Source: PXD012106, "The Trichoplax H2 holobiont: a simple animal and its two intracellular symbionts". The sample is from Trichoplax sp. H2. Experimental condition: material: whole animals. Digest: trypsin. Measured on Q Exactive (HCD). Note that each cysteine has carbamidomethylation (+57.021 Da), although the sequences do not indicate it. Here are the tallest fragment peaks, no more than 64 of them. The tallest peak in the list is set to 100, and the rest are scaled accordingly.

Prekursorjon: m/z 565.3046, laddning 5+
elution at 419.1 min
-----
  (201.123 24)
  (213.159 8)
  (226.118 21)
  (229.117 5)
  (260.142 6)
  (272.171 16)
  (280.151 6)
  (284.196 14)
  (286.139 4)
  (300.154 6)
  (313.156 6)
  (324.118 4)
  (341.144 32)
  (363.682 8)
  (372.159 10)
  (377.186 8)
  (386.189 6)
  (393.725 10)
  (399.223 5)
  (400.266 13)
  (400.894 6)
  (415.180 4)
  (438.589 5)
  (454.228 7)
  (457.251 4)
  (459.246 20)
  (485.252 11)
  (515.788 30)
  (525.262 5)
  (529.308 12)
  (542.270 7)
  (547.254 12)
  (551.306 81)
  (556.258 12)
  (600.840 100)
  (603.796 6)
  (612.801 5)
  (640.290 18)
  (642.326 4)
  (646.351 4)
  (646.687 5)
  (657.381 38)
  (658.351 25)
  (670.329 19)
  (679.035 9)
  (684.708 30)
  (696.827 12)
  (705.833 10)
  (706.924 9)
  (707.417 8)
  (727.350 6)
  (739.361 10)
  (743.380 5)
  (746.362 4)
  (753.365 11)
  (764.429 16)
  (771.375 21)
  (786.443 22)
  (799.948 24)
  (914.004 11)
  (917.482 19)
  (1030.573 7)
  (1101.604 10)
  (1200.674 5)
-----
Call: FSHLGQTPQDIADVIVALMKEEKPR, near certain, 99%
Monoisotopic mass: 2821.4796 Da
Mass error: +2.5 ppm
Intensity explained: 90%
Cleavages seen: 19 of 24
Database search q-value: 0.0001
Source protein: Retinol dehydrogenase 8 (TRIADDRAFT_63470, B3RJC7)
Observed mass: 2821.487 Da
Order not fixed by the main ion series: F1-L4, P8-Q9, P24-R25
Peak annotations:
-----
  (201.123 24) "int. DI-CO"
  (213.159 8) "int. VI"
  (226.118 21) "int. PQ"
  (229.117 5) "int. DI"
  (260.142 6) "int. MK"
  (272.171 16) "y2"
  (280.151 6) "n/a"
  (284.196 14) "int. IVA"
  (286.139 4) "int. ADV"
  (300.154 6) "int. DIA"
  (313.156 6) "n/a"
  (324.118 4) "n/a"
  (341.144 32) "int. PQD"
  (363.682 8) "n/a"
  (372.159 10) "n/a"
  (377.186 8) "b7-H2O^2+"
  (386.189 6) "b7^2+"
  (393.725 10) "y6^2+"
  (399.223 5) "int. IADV"
  (400.266 13) "y3"
  (400.894 6) "y10^3+"
  (415.180 4) "int. DIAD"
  (438.589 5) "y11^3+"
  (454.228 7) "int. PQDI"
  (457.251 4) "a4"
  (459.246 20) "y7^2+"
  (485.252 11) "b4"
  (515.788 30) "y8^2+"
  (525.262 5) "int. PQDIA"
  (529.308 12) "y4"
  (542.270 7) "b5"
  (547.254 12) "b10-H2O^2+"
  (551.306 81) "y9^2+"
  (556.258 12) "b10^2+"
  (600.840 100) "y10^2+"
  (603.796 6) "b11-H2O^2+"
  (612.801 5) "b11^2+"
  (640.290 18) "int. PQDIAD"
  (642.326 4) "n/a"
  (646.351 4) "n/a"
  (646.687 5) "n/a"
  (657.381 38) "y11^2+"
  (658.351 25) "y5"
  (670.329 19) "b6"
  (679.035 9) "n/a"
  (684.708 30) "y18^3+"
  (696.827 12) "b13-H2O^2+"
  (705.833 10) "b13^2+"
  (706.924 9) "n/a"
  (707.417 8) "n/a"
  (727.350 6) "n/a"
  (739.361 10) "n/a"
  (743.380 5) "a7"
  (746.362 4) "b14-H2O^2+"
  (753.365 11) "b7-H2O"
  (764.429 16) "y13^2+"
  (771.375 21) "b7"
  (786.443 22) "y6"
  (799.948 24) "y14^2+"
  (914.004 11) "y16^2+"
  (917.482 19) "y7"
  (1030.573 7) "y8"
  (1101.604 10) "y9"
  (1200.674 5) "y10"
-----